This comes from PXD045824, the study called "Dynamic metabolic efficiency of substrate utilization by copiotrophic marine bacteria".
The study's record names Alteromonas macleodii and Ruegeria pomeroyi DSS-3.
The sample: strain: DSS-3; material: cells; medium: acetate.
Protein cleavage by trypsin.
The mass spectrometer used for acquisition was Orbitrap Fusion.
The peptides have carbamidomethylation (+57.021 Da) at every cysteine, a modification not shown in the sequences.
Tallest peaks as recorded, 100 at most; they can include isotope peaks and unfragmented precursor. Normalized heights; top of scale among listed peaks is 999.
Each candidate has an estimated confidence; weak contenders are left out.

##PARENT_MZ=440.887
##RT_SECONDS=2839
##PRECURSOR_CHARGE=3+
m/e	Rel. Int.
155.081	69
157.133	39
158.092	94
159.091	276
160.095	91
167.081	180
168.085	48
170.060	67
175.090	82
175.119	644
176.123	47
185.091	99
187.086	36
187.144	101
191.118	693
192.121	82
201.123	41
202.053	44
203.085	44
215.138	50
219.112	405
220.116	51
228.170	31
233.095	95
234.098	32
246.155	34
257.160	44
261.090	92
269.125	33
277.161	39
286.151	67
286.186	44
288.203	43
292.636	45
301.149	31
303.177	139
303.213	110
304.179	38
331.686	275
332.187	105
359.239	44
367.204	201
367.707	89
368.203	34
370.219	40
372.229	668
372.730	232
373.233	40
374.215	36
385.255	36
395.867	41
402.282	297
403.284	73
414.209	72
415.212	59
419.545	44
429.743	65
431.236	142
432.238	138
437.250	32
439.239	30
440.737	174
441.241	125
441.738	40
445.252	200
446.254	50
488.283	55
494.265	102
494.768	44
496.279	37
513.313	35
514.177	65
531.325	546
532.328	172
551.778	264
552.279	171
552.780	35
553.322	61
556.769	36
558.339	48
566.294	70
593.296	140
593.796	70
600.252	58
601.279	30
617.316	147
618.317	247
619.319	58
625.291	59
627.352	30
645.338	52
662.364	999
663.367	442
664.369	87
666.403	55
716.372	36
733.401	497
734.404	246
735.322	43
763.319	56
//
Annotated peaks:
158.092 y_1-NH3
175.119 y_1
176.123 y_1 isotope
246.155 y_2
269.125 b_2-NH3
286.151 b_2
374.215 y_3
445.252 y_4
446.254 y_4 isotope
558.339 y_5
600.252 b_5
735.322 a_6
763.319 b_6
Proposed sequence: ERPGCYIAQAR - high, 90%
Elemental formula: C55H89N19O17S; Calculated monoisotopic mass: 1319.6405 Da; Explained intensity: 11%; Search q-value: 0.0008; Source protein: Hemolysin, putative (SPOA0009, Q5LLL1); Protein positions: 209-219; Precursor neutral mass: 1319.639 Da; Order taken from the database: E1-R2, P3-C5
Further peaks fit a co-eluting peptide: FAMEVKR (2+), giving b_2 219.112, y_2 303.213, y_3 402.282, y_4 531.325, y_5 662.364, y_6 733.401